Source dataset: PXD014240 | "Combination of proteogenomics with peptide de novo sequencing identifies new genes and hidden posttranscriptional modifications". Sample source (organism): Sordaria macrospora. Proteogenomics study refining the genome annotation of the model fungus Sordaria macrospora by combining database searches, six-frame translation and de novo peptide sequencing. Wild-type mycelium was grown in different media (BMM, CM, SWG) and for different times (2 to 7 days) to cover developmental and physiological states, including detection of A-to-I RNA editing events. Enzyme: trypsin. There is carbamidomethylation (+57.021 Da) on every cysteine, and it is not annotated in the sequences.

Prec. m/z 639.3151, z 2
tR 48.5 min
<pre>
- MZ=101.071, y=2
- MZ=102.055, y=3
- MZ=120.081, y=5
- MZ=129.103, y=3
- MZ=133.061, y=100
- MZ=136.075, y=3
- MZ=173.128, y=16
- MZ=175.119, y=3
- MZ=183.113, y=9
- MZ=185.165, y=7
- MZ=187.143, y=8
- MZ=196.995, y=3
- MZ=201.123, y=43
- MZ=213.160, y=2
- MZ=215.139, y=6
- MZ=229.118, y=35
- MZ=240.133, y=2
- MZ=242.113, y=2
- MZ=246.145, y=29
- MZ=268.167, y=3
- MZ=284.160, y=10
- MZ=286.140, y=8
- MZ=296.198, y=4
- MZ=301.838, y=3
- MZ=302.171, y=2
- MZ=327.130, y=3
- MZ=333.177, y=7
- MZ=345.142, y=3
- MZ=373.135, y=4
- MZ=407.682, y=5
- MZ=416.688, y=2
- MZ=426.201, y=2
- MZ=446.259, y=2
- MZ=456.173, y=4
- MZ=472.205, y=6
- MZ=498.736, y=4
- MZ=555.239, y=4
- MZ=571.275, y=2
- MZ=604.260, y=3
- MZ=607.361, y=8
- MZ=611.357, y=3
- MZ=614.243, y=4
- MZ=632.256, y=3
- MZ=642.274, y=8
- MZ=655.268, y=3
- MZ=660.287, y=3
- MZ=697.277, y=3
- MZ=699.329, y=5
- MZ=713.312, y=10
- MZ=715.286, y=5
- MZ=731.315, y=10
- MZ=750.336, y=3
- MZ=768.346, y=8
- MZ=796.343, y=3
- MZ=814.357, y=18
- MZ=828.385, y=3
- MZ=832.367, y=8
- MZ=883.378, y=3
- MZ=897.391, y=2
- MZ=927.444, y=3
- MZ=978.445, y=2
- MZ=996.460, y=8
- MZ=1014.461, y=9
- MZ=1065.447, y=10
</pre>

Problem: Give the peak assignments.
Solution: y1 +N = 133.061, y2 +L = 246.145, y3 +S = 333.177, y4 +L = 446.259, b2 +VE = 229.118, b3 +G = 286.140, b5 +AD = 472.205, b7 +TS = 660.287, b8 +A = 731.315, b9 +T = 832.367, b6-H2O = 555.239, b7-H2O = 642.274, b8-H2O = 713.312, b9-H2O = 814.357, b10-H2O = 927.444, a2 = 201.123, internal-TL-CO = 187.143, internal-TL = 215.139, internal-TLS-H2O = 284.160, internal-TLS = 302.171, internal-GADT = 345.142, internal-EGAD = 373.135, Imm-E = 102.055

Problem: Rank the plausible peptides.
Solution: VEGADTSATLSLN, probability 99%

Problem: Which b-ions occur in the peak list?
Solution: b2, b3, b5, b7, b8 and b9.

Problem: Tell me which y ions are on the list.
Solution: y1, y2, y3 and y4.

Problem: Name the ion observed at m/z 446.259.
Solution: The peak at m/z 446.259 is assigned to y4, which represents the last 4 residues (LSLN), charge 1+.

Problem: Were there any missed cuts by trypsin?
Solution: Count: 0.